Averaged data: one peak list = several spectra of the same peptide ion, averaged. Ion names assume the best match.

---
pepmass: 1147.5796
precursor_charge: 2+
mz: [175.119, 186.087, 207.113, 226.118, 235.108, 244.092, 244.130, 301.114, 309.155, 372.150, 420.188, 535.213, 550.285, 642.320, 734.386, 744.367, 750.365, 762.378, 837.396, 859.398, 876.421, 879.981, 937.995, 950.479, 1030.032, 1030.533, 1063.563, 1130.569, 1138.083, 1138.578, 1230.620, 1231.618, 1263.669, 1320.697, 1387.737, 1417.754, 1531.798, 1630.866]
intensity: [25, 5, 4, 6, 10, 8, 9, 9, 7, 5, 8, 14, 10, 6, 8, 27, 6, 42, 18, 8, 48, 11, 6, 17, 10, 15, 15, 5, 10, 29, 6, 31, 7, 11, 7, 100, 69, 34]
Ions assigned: {"175.12": "y1", "186.09": "internal GQ", "207.11": "a2", "235.11": "b2", "244.09": "internal QD", "244.13": "internal DK", "301.11": "internal GQD", "372.15": "internal AGQD", "420.19": "b4", "535.21": "b5", "550.29": "y4", "734.39": "a7", "744.37": "b7-H2O", "750.37": "y6", "762.38": "b7", "837.40": "y7", "859.40": "b8-H2O", "938.00": "y17++", "950.48": "y8", "1030.53": "y19++", "1063.56": "y9", "1138.58": "precursor-H2O++", "1263.67": "y11", "1320.70": "y12", "1417.75": "y13"}
Best candidate: YAGQDKVN(deam)PGSIILSAEMMLR
Chance of being right: 95%
PTMs: deamidation on N8
Monoisotopic mass: 2293.1446 Da
Species: Escherichia coli

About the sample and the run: Origin (species): Escherichia coli. Spectra were acquired by HCD fragmentation.